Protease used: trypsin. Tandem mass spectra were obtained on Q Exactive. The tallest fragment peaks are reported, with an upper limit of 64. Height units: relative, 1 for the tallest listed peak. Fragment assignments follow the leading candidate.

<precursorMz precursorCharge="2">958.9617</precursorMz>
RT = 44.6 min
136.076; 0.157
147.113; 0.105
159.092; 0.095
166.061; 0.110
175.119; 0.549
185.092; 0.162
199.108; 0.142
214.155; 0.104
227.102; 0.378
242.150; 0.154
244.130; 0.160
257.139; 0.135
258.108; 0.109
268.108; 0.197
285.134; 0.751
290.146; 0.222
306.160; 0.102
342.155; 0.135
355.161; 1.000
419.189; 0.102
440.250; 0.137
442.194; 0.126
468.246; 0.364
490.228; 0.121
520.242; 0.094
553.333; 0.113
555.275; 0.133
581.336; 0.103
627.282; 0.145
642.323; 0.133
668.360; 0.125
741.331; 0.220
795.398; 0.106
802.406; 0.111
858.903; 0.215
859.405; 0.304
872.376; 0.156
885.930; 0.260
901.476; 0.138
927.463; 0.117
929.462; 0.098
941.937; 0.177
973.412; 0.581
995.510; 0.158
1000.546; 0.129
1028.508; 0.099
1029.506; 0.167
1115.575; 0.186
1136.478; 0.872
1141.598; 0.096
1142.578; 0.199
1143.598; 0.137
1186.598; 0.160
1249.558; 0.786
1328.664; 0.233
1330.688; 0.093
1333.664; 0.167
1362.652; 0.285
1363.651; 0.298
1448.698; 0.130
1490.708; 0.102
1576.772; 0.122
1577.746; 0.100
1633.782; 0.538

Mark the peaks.
mz,ion
175.119,y1 +R
290.146,y2 +D
419.189,y3 +E
490.228,y4 +A
627.282,y5 +H
741.331,y6 +N
872.376,y7 +M
973.412,y8 +T
1136.478,y9 +Y
1249.558,y10 +L
1362.652,y11 +I
1490.708,y12 +Q
858.903,y14++ +PE
555.275,b5
668.360,b6 +I
355.161,internal PEQ
442.194,internal SPEQ
468.246,internal PEQI
136.076,imm. Y
859.405,y14++ iso1
1363.651,y11 iso1

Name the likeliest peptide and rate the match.
LSPEQILYTMNHAEDR
Est. probability: 0.99
Also possible: nothing close

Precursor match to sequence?
Error -0.5 ppm vs. calculated m/z 958.9622.

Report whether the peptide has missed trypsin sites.
The peptide contains none.

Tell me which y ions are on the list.
y1, y2, y3, y4, y5, y6, y7, y8, y9, y10, y11, y12 and y14.